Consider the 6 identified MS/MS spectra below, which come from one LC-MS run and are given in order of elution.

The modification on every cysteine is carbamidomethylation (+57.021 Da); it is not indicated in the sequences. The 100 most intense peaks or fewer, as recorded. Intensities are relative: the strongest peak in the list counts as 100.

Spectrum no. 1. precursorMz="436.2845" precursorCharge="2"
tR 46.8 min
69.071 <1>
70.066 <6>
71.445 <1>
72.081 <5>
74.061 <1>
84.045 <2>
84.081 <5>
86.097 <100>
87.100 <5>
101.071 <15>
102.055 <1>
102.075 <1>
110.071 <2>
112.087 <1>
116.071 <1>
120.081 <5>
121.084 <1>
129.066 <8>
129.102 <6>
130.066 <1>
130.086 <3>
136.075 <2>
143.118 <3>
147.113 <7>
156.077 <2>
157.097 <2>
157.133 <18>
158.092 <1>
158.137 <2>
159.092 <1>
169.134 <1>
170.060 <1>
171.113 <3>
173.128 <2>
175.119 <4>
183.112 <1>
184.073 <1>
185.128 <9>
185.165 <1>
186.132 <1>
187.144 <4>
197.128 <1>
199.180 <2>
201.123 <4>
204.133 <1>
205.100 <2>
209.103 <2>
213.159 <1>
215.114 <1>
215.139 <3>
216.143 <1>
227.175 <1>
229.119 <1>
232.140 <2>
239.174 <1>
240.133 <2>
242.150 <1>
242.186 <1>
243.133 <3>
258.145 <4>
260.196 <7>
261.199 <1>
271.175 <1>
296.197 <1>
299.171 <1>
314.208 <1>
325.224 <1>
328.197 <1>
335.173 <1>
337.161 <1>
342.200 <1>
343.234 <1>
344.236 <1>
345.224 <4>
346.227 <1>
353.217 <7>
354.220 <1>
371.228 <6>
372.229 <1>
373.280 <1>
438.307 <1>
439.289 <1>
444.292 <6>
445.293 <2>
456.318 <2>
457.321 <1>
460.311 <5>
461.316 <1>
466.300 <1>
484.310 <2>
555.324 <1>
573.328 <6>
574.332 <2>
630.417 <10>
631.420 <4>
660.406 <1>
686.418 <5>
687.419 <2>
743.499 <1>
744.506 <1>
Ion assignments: 147.11 = y1 +K, 260.20 = y2 +I, 373.28 = y3 +L, 460.31 = y4 +S, 630.42 = y6 +GI, 743.50 = y7 +L, 129.07 = b2 +GA, 242.15 = b3 +L, 299.17 = b4 +G, 129.10 = y1-H2O, 130.09 = y1-NH3, 242.19 = y2-H2O, 101.07 = a2, 271.18 = a4, 143.12 = int. LG-CO, 157.13 = int. AL-CO, 171.11 = int. LG, 173.13 = int. IS-CO, 183.11 = int. IS-H2O, 185.13 = int. AL, 199.18 = int. LI-CO, 201.12 = int. IS, 227.18 = int. LI, 240.13 = int. GIS-H2O, 258.15 = int. GIS, 296.20 = int. ISL-H2O, 314.21 = int. ISL, 371.23 = int. LGIS, 84.08 = immonium K-NH3, 86.10 = immonium L/I, 87.10 = immonium L/I isotope, 102.08 = a2 isotope, 158.14 = int. AL-CO isotope, 186.13 = int. AL isotope, 261.20 = y2 isotope, 372.23 = int. LGIS isotope, 461.32 = y4 isotope, 631.42 = y6 isotope, 744.51 = y7 isotope
What it could be:
1. GALGISLIK (confident)

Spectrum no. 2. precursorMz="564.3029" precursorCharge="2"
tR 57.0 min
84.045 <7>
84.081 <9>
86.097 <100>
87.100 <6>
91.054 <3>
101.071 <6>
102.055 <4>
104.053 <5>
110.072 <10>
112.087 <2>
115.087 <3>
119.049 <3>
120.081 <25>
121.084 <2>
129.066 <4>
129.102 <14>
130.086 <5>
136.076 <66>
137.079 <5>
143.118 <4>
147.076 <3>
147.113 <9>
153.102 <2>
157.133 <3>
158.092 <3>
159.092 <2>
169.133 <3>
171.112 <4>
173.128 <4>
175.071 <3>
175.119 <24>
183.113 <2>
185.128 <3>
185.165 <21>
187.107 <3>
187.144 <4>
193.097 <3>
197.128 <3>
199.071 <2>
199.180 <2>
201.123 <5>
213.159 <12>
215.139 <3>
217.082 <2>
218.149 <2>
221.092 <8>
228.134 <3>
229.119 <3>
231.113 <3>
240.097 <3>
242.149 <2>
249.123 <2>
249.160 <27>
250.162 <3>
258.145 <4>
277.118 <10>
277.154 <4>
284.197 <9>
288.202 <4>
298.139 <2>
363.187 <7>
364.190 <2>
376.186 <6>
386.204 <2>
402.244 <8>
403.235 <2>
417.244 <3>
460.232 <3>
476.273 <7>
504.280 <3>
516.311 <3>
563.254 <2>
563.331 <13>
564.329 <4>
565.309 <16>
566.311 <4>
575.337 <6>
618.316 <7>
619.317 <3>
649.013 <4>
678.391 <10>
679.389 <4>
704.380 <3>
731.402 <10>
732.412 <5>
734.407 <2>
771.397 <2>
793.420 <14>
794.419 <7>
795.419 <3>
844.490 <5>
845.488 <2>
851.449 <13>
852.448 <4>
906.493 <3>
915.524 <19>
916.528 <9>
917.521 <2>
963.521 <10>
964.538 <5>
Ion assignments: 147.11 = y1 +K, 363.19 = y3 +SE, 476.27 = y4 +L, 575.34 = y5 +V, 704.38 = y6 +E, 851.45 = y7 +F, 964.54 = y8 +I, 277.15 = b2 +YI, 129.10 = y1-H2O, 130.09 = y1-NH3, 258.15 = y2-H2O, 249.16 = a2, 173.13 = int. LS-CO, 183.11 = int. LS-H2O, 199.07 = int. SE-H2O, 201.12 = int. LS, 217.08 = int. SE, 229.12 = int. EV, 249.12 = int. FE-CO, 277.12 = int. FE, 376.19 = int. FEV, 84.05 = immonium E-H2O, 84.08 = immonium K-NH3, 86.10 = immonium L/I, 102.06 = immonium E, 120.08 = immonium F, 136.08 = immonium Y, 87.10 = immonium L/I isotope, 121.08 = immonium F isotope, 137.08 = immonium Y isotope, 250.16 = a2 isotope, 364.19 = y3 isotope, 852.45 = y7 isotope
What it could be:
1. YIFEVLSEK (confident)
Probable co-eluting peptide: LVALLNTLDR [z=2] - 175.12 = y1, 213.16 = b2, 284.20 = b3, 504.28 = y4, 618.32 = y5, 731.40 = y6, 844.49 = y7, 915.52 = y8

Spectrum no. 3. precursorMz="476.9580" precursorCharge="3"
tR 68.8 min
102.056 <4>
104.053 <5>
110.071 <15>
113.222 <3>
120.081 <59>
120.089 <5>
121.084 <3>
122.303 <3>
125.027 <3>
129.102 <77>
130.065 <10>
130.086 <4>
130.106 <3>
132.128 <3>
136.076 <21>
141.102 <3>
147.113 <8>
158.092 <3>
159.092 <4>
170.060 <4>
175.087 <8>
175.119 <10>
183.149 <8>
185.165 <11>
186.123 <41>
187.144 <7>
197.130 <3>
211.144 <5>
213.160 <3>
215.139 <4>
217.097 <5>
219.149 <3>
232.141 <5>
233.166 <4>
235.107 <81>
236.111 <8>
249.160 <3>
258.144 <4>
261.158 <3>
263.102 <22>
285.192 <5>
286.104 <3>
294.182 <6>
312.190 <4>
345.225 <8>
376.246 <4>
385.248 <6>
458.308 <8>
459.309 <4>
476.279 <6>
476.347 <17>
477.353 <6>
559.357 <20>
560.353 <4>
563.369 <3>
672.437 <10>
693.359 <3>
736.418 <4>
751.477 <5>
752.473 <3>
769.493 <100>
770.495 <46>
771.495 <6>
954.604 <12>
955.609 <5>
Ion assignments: 175.12 = y1 +R, 232.14 = y2 +G, 345.23 = y3 +L, 458.31 = y4 +I, 559.36 = y5 +T, 672.44 = y6 +L, 769.49 = y7 +P, 385.25 = y7 2+, 954.60 = y9 +GK, 263.10 = b2 +DF, 158.09 = y1-NH3, 751.48 = y7-H2O, 376.25 = y7-H2O 2+, 235.11 = a2, 183.15 = int. PL-CO, 185.17 = int. IV-CO, 186.12 = int. GK, 187.14 = int. LT-CO, 197.13 = int. LT-H2O, 211.14 = int. PL, 213.16 = int. IV, 215.14 = int. LT, 233.17 = int. FI-CO, 261.16 = int. FI, 285.19 = int. VGK, 294.18 = int. PLT-H2O, 312.19 = int. PLT, 120.08 = immonium F, 121.08 = immonium F isotope, 236.11 = a2 isotope, 459.31 = y4 isotope, 770.50 = y7 isotope, 771.50 = y7 2nd isotope, 955.61 = y9 isotope
What it could be:
1. DFIVGKPLTILGR (confident)

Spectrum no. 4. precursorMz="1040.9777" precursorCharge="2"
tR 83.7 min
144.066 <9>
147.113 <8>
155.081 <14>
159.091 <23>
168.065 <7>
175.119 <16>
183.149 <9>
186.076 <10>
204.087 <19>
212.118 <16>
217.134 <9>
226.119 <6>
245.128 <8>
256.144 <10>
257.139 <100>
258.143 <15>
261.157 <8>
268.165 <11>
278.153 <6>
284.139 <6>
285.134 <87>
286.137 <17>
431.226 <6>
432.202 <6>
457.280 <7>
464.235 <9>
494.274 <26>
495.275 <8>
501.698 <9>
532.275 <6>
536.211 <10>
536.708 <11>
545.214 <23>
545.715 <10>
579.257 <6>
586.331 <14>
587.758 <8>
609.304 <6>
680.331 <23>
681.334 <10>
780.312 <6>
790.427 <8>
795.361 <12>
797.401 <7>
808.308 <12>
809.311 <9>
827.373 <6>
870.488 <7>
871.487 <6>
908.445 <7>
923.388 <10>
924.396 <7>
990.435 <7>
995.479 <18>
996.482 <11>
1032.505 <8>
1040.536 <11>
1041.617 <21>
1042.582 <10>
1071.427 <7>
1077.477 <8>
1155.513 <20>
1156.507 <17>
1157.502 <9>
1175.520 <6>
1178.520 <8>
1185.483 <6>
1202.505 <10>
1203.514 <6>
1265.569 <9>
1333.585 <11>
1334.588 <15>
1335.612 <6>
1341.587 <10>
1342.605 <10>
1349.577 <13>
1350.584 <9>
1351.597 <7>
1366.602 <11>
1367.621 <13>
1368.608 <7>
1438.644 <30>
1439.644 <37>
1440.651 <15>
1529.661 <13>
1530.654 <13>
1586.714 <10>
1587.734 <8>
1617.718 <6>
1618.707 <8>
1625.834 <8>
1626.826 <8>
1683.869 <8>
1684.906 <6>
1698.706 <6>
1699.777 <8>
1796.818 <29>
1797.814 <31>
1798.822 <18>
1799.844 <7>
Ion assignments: 147.11 = y1 +K, 278.15 = y2 +M, 464.24 = y3 +W, 579.26 = y4 +D, 827.37 = y6 +FT, 990.44 = y7 +Y, 1077.48 = y8 +S, 1178.52 = y9 +T, 1265.57 = y10 +S, 1366.60 = y11 +T, 1529.66 = y12 +Y, 1699.78 = y14 +GI, 1796.82 = y15 +P, 285.13 = b2 +HF, 1617.72 = b14, 1349.58 = y11-NH3, 257.14 = a2, 268.17 = int. PGI, 431.23 = int. PGIY, 532.28 = int. PGIYT, 159.09 = immonium W, 258.14 = a2 isotope, 286.14 = b2 isotope, 1350.58 = y11-NH3 isotope, 1351.60 = y11-NH3 2nd isotope, 1530.65 = y12 isotope, 1797.81 = y15 isotope, 1798.82 = y15 2nd isotope
What it could be:
1. HFPGIYTSTSYFTDWMK (confident)

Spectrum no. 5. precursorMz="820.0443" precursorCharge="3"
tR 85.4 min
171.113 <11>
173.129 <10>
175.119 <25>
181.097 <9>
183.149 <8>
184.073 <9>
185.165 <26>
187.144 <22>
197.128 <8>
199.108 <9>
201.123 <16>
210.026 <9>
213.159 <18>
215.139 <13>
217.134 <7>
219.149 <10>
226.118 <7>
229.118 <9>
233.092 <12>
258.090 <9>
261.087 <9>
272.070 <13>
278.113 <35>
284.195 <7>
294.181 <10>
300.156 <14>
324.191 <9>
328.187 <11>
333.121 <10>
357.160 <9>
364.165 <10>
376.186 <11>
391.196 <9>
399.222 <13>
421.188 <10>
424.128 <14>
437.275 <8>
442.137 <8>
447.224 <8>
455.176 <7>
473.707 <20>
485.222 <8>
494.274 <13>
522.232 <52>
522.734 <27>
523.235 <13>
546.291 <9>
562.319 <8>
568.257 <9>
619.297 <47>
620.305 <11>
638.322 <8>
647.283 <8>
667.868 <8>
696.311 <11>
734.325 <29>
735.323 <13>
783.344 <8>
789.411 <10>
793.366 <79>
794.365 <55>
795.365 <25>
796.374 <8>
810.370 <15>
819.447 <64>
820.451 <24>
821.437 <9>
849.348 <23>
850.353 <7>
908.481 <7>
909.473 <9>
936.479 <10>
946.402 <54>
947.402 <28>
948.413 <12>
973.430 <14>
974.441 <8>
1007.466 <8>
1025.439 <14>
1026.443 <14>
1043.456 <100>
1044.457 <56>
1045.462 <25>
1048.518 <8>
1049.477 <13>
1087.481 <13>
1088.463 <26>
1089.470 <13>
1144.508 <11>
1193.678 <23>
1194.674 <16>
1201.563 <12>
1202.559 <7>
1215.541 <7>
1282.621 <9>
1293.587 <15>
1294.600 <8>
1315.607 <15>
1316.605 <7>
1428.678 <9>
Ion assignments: 175.12 = y1 +R, 619.30 = y5, 734.33 = y6 +D, 849.35 = y7 +D, 946.40 = y8 +P, 473.71 = y8 2+, 1043.46 = y9 +P, 522.23 = y9 2+, 1144.51 = y10 +T, 1215.54 = y11 +A, 278.11 = b2 +YN, 391.20 = b3 +L, 789.41 = b7, 936.48 = b8 +F, 1025.44 = y9-H2O, 261.09 = b2-NH3, 908.48 = a8, 333.12 = int. CAT, 399.22 = int. LSPT, 455.18 = int. FFC, 568.26 = int. IFFC, 522.73 = y9 2+ isotope, 523.24 = y9 2+ 2nd isotope, 620.31 = y5 isotope, 735.32 = y6 isotope, 850.35 = y7 isotope, 947.40 = y8 isotope, 948.41 = y8 2nd isotope, 1026.44 = y9-H2O isotope, 1044.46 = y9 isotope, 1045.46 = y9 2nd isotope
What it could be:
1. YNLSPTIFFCATPPDDGNLCR (confident)

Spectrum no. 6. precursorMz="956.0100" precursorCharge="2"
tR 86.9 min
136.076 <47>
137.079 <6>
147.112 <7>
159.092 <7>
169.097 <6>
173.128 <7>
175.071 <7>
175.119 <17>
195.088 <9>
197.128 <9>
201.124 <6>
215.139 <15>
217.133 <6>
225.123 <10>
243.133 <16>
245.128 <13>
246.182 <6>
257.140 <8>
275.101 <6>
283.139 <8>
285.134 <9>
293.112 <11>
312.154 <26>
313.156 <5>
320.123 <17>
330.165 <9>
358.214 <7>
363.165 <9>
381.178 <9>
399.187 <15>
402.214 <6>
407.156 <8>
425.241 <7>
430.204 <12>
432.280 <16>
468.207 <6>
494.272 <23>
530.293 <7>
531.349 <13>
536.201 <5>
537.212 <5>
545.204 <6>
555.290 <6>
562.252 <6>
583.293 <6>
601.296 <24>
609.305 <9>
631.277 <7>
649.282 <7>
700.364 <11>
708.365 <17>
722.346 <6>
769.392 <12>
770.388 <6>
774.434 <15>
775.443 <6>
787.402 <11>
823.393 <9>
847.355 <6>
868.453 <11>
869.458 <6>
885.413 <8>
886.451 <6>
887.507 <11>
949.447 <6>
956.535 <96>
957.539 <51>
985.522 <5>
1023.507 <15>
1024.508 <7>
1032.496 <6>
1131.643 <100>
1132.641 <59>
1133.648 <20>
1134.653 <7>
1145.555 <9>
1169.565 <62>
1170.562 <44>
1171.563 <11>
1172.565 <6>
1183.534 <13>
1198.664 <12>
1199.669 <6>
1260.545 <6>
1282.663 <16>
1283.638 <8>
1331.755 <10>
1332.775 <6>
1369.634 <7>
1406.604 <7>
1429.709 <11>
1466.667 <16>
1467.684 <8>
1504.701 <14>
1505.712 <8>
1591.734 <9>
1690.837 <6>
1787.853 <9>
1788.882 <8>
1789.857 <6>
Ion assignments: 147.11 = y1 +K, 246.18 = y2 +V, 432.28 = y4 +SV, 531.35 = y5 +V, 774.43 = y8 +GAD, 1131.64 = y11 +PFL, 1331.76 = y13 +SI, 243.13 = b2 +EL, 330.17 = b3 +S, 225.12 = b2-H2O, 312.15 = b3-H2O, 399.19 = b4-H2O, 562.25 = b5-H2O, 649.28 = b6-H2O, 215.14 = a2, 358.21 = int. IPF, 601.30 = int. PFLGAD, 136.08 = immonium Y, 137.08 = immonium Y isotope, 313.16 = b3-H2O isotope, 775.44 = y8 isotope, 1132.64 = y11 isotope, 1133.65 = y11 2nd isotope, 1134.65 = y11 3rd isotope
What it could be:
1. ELSSYSIPFLGADVSVVK (confident)

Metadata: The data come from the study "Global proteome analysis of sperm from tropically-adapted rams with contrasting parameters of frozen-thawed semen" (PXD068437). Organism of origin: Ovis aries. Label-free shotgun proteomics of sperm from tropically adapted hair rams classified as high or low semen freezability based on the loss of post-thaw motility. Each ram contributed two pooled sperm samples, from odd- and even-numbered collection days, each run in technical duplicate. The aim was to find proteins linked to sperm cryotolerance. The sample: strain: hair sheep. For digestion, trypsin was used. The measurements were made on Q Exactive Plus.